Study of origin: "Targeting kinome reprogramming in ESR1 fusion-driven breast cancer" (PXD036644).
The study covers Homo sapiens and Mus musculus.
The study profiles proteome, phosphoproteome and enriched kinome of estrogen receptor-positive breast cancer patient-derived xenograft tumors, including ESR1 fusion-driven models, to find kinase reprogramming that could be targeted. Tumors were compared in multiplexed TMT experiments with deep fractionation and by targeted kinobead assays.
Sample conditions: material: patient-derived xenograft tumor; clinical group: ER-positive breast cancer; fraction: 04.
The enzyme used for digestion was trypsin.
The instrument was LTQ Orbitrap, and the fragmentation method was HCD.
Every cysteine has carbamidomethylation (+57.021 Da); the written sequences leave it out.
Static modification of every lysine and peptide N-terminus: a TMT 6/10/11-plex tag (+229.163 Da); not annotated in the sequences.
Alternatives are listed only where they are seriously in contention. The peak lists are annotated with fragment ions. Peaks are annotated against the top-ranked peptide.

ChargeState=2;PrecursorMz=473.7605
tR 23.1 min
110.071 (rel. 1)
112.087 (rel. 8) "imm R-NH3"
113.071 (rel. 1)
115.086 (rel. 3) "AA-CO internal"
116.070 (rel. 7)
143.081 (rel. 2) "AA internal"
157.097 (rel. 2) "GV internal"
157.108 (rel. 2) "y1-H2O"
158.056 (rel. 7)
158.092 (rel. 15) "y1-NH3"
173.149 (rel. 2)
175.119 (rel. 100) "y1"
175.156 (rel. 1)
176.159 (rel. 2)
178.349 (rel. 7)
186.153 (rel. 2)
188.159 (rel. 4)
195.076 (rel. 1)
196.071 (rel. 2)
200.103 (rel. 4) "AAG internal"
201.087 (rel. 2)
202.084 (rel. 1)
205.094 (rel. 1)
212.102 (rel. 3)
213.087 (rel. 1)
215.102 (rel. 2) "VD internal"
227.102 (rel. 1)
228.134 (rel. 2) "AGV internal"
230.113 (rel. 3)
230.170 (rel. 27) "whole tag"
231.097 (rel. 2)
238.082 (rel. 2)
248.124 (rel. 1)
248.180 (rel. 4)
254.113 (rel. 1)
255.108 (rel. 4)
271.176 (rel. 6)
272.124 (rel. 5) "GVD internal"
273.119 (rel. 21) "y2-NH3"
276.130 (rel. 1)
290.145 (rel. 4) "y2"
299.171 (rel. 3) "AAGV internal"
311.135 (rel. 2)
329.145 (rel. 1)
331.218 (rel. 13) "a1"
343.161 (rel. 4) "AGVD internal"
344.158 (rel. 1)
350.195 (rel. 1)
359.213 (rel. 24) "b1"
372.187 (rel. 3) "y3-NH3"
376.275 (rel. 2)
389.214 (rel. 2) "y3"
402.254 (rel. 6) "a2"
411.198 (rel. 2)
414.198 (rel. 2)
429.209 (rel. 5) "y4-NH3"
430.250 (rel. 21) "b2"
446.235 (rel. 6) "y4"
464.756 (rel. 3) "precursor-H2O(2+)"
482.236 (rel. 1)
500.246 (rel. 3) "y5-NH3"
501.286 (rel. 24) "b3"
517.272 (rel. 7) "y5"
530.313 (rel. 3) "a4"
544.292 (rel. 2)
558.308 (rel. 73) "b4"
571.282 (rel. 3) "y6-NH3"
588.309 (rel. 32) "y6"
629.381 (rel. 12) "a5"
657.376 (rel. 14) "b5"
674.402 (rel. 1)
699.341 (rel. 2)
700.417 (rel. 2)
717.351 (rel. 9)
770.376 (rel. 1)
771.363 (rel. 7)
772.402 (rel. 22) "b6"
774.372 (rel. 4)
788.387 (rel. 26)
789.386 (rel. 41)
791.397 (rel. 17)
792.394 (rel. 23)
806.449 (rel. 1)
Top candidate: EAAGVDR - near certain
Chemical formula: C36[13C]4H68N11[15N]O14
Monoisotopic mass: 945.5082 Da
Measured neutral mass: 945.506 Da